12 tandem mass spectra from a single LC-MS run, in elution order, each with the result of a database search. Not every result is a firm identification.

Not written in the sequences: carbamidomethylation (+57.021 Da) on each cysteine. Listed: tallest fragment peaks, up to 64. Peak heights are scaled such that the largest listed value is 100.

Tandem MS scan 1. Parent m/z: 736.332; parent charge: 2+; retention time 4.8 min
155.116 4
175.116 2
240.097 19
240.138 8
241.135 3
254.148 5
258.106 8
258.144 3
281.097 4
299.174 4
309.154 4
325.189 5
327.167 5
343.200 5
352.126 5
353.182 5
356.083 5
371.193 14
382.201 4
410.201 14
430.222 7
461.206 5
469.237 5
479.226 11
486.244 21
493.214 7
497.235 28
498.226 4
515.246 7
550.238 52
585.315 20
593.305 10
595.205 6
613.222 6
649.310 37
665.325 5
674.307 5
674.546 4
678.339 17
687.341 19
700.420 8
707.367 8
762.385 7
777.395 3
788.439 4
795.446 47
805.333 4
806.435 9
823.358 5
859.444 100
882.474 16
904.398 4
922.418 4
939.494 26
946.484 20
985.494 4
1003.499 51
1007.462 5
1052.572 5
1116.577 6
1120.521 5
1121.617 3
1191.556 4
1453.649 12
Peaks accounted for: {"175.116": "y1", "493.214": "y4", "550.238": "y5", "649.310": "y6", "762.385": "y7", "859.444": "y8", "430.222": "y8^2", "946.484": "y9", "1003.499": "y10", "1116.577": "y11", "356.083": "b3", "613.222": "b6", "823.358": "b8", "922.418": "b9", "795.446": "y8-CH4SO", "882.474": "y9-CH4SO", "939.494": "y10-CH4SO", "985.494": "y10-H2O", "593.305": "y12-H3PO4^2", "258.106": "b3-H3PO4", "371.193": "b4-H3PO4", "515.246": "b6-H3PO4", "595.205": "b6-H2O", "687.341": "p-H3PO4^2", "258.144": "int(LGS)"}
Top hit: STS[Phospho]LGSPIVGGM[Oxidation]NR - 60%; or S[Phospho]TSLGSPIVGGM[Oxidation]NR - 20%; or ST[Phospho]SLGSPIVGGM[Oxidation]NR - 15%

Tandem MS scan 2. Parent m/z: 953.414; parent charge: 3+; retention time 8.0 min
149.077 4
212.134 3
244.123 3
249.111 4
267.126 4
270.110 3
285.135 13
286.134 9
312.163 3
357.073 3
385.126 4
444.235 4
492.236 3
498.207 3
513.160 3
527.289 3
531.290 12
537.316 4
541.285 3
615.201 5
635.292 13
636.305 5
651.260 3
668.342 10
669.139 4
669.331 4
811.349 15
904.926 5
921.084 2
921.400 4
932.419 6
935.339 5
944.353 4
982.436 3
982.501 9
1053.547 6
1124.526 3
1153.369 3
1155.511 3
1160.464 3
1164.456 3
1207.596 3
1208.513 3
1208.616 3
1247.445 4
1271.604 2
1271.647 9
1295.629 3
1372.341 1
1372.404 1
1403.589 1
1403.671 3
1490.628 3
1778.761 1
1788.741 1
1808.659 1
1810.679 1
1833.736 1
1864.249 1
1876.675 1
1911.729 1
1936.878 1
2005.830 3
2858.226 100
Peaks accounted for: {"531.290": "y5", "668.342": "y6", "982.501": "y10", "1053.547": "y11", "1271.604": "y13", "636.305": "y13^2", "444.235": "b4", "1164.456": "b22^2", "1778.761": "b17-H3PO4", "2858.226": "p"}
Top hit: SKLDSES[Phospho]PDEAANYM[Oxidation]AAAGSVHPSTAR - 30%; or SKLDS[Phospho]ESPDEAANYM[Oxidation]AAAGSVHPSTAR - 15%; or S[Phospho]KLDSESPDEAANYM[Oxidation]AAAGSVHPSTAR - 5%

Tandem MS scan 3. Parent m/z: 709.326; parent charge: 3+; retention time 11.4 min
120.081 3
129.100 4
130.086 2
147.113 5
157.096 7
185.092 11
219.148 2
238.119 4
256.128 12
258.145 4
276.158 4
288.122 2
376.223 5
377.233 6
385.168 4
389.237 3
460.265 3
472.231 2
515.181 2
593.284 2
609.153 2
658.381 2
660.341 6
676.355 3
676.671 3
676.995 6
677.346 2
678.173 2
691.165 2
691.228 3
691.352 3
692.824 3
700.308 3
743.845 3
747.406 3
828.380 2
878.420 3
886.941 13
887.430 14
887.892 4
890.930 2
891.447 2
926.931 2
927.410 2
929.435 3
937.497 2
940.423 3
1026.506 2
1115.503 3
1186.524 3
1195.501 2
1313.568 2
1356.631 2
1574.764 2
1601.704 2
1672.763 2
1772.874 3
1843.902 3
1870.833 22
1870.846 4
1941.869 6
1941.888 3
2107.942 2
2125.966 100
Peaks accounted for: {"147.113": "y1", "276.158": "y2", "389.237": "y3", "676.355": "y6", "660.341": "y12^2", "743.845": "y13^2", "1601.704": "y14", "1672.763": "y15", "1870.846": "y17", "1941.888": "y18", "185.092": "b2", "256.128": "b3", "130.086": "y1-NH3", "258.145": "y2-H2O", "1574.764": "y15-H3PO4", "1772.874": "y17-H3PO4", "886.941": "y17-H3PO4^2", "926.931": "y17-H2O^2", "927.410": "y17-NH3^2", "1843.902": "y18-H3PO4", "238.119": "b3-H2O", "157.096": "a2", "676.671": "p-H3PO4^3", "2125.966": "p"}
Top hit: SPAPTADS[Phospho]TERSVASEALEK - 75%; or SPAPTADSTERS[Phospho]VASEALEK - 20%

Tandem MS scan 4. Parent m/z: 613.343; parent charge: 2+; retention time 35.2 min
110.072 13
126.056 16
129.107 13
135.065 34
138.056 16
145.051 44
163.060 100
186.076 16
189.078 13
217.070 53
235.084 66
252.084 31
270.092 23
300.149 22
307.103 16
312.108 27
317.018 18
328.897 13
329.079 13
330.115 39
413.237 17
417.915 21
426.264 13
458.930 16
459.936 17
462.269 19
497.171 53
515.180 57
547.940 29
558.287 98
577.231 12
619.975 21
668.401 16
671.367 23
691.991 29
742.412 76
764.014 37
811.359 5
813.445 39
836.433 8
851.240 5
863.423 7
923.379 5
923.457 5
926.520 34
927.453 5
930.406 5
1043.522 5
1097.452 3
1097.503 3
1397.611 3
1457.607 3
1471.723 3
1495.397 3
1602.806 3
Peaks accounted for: {"558.287": "y5", "671.367": "y6", "742.412": "y7", "813.445": "y8", "926.520": "y9", "413.237": "b4", "668.401": "b7"}
Top hit: DAILAALPADQK - 90%

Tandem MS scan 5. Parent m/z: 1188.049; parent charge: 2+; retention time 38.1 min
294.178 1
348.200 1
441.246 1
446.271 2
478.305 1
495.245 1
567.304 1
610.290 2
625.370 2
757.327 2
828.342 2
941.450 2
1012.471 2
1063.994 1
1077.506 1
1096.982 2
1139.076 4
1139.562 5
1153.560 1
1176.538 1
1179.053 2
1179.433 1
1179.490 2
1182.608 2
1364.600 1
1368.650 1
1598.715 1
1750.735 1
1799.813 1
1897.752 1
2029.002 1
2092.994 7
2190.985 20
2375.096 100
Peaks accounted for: {"610.290": "y5", "757.327": "y6", "828.342": "y7", "941.450": "y8", "1012.471": "y9", "1368.650": "y12", "1750.735": "y16", "2190.985": "y20", "478.305": "b5", "625.370": "b6", "1799.813": "y17-H3PO4", "2092.994": "y20-H3PO4", "1139.076": "p-H3PO4^2", "1179.053": "p-H2O^2", "2375.096": "p"}
Top hit: LAPPVFGS[Phospho]SANLEALAM[Oxidation]DFNSK - 45%; or LAPPVFGSS[Phospho]ANLEALAM[Oxidation]DFNSK - 40%

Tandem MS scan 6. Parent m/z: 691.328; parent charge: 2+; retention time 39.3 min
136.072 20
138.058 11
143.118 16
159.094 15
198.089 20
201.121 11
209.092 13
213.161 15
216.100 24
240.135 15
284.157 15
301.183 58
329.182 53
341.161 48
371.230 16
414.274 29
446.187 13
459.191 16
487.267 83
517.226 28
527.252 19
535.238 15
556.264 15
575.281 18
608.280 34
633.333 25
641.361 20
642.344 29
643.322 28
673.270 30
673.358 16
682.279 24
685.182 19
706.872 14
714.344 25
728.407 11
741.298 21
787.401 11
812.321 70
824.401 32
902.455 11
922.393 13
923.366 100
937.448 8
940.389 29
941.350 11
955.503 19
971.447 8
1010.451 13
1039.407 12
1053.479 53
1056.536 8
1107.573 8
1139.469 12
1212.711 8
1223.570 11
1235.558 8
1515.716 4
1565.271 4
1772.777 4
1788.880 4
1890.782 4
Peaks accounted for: {"487.267": "y4", "741.298": "y6", "812.321": "y7", "940.389": "y8", "1053.479": "y9", "527.252": "y9^2", "1223.570": "y11", "216.100": "b3", "329.182": "b4", "641.361": "b7", "728.407": "b8", "1235.558": "b12", "643.322": "y6-H3PO4", "714.344": "y7-H3PO4", "922.393": "y8-H2O", "923.366": "y8-NH3", "955.503": "y9-H3PO4", "575.281": "y10-NH3^2", "198.089": "b3-H2O", "642.344": "p-H3PO4^2", "341.161": "int(PGW)", "371.230": "int(SGLL)", "159.094": "imm. W"}
Top hit: ASGLLQASS[Phospho]PGWK - 75%; or ASGLLQAS[Phospho]SPGWK - 20%

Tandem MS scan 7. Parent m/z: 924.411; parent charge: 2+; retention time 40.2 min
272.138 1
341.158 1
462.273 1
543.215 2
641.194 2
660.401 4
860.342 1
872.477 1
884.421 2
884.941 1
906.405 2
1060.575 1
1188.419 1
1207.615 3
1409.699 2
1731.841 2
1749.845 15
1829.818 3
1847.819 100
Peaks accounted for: {"660.401": "y6", "872.477": "y8", "1060.575": "y10", "1207.615": "y11", "1409.699": "y13", "272.138": "b2", "641.194": "b5", "1188.419": "b10", "341.158": "b3-H3PO4", "543.215": "b5-H3PO4", "1847.819": "p"}
Top hit: RDS[Phospho]SDFSTPDATISLR - 85%

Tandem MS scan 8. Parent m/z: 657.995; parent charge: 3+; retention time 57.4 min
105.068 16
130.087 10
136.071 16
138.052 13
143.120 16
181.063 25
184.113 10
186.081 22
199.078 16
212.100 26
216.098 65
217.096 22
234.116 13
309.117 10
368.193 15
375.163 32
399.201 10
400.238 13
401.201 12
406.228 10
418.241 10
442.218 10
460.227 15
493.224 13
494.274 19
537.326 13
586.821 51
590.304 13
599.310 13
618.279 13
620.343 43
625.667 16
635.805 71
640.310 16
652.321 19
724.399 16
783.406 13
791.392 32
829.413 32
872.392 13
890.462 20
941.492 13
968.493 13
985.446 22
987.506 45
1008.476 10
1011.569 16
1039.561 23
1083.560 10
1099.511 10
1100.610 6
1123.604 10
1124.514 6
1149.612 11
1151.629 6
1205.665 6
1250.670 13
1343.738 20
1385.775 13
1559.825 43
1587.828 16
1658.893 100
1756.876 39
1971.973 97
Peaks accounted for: {"620.343": "y5", "791.392": "y7", "890.462": "y8", "987.506": "y9", "494.274": "y9^2", "1100.610": "y10", "1343.738": "y12", "829.413": "y14^2", "1756.876": "y15", "216.098": "b2", "985.446": "b8", "493.224": "b8^2", "130.087": "y1-NH3", "1559.825": "y14-H3PO4", "1658.893": "y15-H3PO4", "618.279": "b6-H3PO4", "652.321": "p-NH3^3", "1971.973": "p", "368.193": "int(PVGN)", "375.163": "int(PNY)"}
Top hit: SQVS[Phospho]FSRLPVGNPNYVK - 85%; or SQVSFS[Phospho]RLPVGNPNYVK - 10%

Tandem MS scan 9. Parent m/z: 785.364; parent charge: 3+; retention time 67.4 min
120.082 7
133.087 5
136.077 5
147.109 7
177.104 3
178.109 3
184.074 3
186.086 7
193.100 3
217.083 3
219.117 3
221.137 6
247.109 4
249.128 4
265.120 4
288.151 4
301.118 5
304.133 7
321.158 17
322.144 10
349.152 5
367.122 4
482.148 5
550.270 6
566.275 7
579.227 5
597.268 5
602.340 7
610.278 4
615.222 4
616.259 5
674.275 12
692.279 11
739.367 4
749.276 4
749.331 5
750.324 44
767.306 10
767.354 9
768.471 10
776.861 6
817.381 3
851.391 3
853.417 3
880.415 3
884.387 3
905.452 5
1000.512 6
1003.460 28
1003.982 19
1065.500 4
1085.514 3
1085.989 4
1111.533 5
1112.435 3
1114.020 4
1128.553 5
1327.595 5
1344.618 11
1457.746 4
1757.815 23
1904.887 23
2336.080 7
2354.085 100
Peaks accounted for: {"853.417": "y7", "1000.512": "y8", "1128.553": "y9", "1344.618": "y11", "1757.815": "y15", "1904.887": "y16", "1003.460": "y17^2", "186.086": "b3", "349.152": "b4", "597.268": "b6", "1111.533": "y9-NH3", "1327.595": "y11-NH3", "321.158": "a4", "2354.085": "p", "120.082": "imm. F", "136.077": "imm. Y"}
Top hit: GAGYTFGQDISEQFNHNNNLK - 90%

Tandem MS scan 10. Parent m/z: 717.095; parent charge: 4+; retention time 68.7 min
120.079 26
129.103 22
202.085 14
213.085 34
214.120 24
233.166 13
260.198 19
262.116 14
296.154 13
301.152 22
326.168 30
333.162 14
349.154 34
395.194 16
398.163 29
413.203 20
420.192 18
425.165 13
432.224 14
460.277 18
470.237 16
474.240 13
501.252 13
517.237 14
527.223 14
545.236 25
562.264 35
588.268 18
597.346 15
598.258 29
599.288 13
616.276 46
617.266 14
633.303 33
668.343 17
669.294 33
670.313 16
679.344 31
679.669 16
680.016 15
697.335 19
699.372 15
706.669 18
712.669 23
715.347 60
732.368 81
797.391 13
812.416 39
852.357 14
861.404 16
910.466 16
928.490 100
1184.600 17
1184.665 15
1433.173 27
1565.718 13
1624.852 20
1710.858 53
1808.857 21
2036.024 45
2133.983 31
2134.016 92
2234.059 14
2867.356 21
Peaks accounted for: {"260.198": "y2", "460.277": "y4", "597.346": "y5", "928.490": "y8", "1184.665": "y11", "861.404": "y16^2", "1808.857": "y17", "2133.983": "y20", "214.120": "b3", "301.152": "b4", "562.264": "b6", "633.303": "b7", "732.368": "b8", "129.103": "y1-H2O", "910.466": "y8-H2O", "812.416": "y16-H3PO4^2", "1710.858": "y17-H3PO4", "2036.024": "y20-H3PO4", "398.163": "b5-NH3", "545.236": "b6-NH3", "616.276": "b7-NH3", "715.347": "b8-NH3", "202.085": "int(SN)", "349.154": "int(SNF)", "413.203": "int(PDLS)", "420.192": "int(SNFA)", "432.224": "int(NFAV)", "120.079": "imm. F"}
Top hit: GGVSNFAVPDLSGT[Phospho]NGQGAKPFSHAEIK - 90%

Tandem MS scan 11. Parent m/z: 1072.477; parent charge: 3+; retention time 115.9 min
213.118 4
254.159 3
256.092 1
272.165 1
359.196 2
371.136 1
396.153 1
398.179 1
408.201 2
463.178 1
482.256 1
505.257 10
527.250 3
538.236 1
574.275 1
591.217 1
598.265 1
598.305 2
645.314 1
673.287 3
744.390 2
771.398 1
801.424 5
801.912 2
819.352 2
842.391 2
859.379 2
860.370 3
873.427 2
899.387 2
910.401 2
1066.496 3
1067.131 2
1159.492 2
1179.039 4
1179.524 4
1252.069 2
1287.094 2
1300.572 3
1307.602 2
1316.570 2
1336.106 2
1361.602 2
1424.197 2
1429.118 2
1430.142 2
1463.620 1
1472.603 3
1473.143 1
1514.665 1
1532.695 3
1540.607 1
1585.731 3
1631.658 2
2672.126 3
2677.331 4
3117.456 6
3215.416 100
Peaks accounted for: {"408.201": "y4", "505.257": "y5", "1159.492": "y11", "1361.602": "y13", "1179.039": "y22^2", "1300.572": "y25^2", "1336.106": "y26^2", "1429.118": "y28^2", "272.165": "b3", "359.196": "b4", "859.379": "b10", "1585.731": "b16", "574.275": "y6-H3PO4", "744.390": "y8-H3PO4", "873.427": "y9-H3PO4", "1532.695": "y16-H3PO4", "1287.094": "y26-H3PO4^2", "1463.620": "y29-H2O^2", "527.250": "b6-H2O", "538.236": "b12-H2O^2", "3215.416": "p"}
Top hit: ASISGEAGGEPHLHQNPDGTTSTEGIS[Phospho]PSSSK - 85%

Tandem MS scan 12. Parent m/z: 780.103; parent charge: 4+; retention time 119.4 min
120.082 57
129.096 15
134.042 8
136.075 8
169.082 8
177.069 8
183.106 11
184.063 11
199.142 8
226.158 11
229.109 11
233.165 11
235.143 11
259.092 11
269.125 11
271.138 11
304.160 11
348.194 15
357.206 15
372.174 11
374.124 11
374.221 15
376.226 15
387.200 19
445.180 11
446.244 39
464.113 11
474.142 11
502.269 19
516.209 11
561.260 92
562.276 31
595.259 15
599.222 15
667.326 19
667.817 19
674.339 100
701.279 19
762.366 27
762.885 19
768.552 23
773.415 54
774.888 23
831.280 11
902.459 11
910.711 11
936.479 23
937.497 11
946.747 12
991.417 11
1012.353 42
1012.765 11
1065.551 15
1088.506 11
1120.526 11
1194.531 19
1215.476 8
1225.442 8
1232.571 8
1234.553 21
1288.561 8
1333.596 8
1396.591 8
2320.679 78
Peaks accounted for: {"304.160": "y2", "446.244": "y4", "561.260": "y5", "674.339": "y6", "773.415": "y7", "936.479": "y8", "348.194": "b3", "762.366": "b7", "1120.526": "b11", "1234.553": "b12", "120.082": "imm. F", "136.075": "imm. Y"}
Top hit: VTFLDGETGAENVVECSDEEYVLDAAER - 90%

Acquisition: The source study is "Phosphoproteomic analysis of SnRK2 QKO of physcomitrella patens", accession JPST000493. The sample: organism: Physcomitrella patens. Protease used: trypsin. The instrument was TripleTOF 5600.